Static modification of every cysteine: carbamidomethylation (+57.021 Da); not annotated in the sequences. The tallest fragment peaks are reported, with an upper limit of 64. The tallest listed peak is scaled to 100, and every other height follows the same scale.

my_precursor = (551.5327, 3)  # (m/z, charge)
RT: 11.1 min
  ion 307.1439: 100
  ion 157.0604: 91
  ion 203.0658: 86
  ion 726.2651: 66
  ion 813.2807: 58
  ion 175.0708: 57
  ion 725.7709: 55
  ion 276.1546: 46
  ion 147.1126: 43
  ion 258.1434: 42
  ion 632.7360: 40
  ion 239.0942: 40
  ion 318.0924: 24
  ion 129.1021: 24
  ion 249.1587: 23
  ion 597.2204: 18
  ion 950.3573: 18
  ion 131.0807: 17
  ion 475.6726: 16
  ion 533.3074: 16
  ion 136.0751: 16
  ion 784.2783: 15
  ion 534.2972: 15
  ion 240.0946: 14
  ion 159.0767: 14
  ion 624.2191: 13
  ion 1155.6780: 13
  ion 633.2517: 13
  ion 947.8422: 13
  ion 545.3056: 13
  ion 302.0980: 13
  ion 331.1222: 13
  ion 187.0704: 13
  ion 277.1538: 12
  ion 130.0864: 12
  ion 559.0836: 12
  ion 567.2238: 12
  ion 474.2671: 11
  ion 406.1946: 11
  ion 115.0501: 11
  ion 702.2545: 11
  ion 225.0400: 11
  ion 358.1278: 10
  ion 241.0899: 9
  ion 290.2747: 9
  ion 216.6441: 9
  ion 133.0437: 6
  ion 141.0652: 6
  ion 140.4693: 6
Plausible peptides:
* SDDAANEHSCSGDCK	confident
PTMs: only the fixed ones | Elemental formula: C60H93N21O30S2 | Theoretical neutral mass: 1651.5839 Da | Precursor error: -4.6 ppm | Intensity explained: 56% | Order not shown by the fragments: S1-D2, N6-E7, C10-D13
Annotation: 147.11 -> y1, 307.14 -> y2, 726.27 -> y6, 813.28 -> y7, 950.36 -> y8, 475.67 -> y8^2+, 597.22 -> y10^2+, 632.74 -> y11^2+, 725.77 -> y13^2+, 203.07 -> b2, 318.09 -> b3, 129.10 -> y1-H2O, 130.09 -> y1-NH3, 624.22 -> y11-NH3^2+, 175.07 -> a2, 159.08 -> int. DA-CO, 187.07 -> int. DA, 302.10 -> int. DDA, 133.04 -> imm C(cam)

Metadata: Species: Saccharomyces cerevisiae. Sample details: strain: S288c (ATCC 204508); material: tryptic digest of whole cells with spiked-in protein digests; spike-in mixture: sample 1. For digestion, trypsin was used. Acquired on Q Exactive with HCD.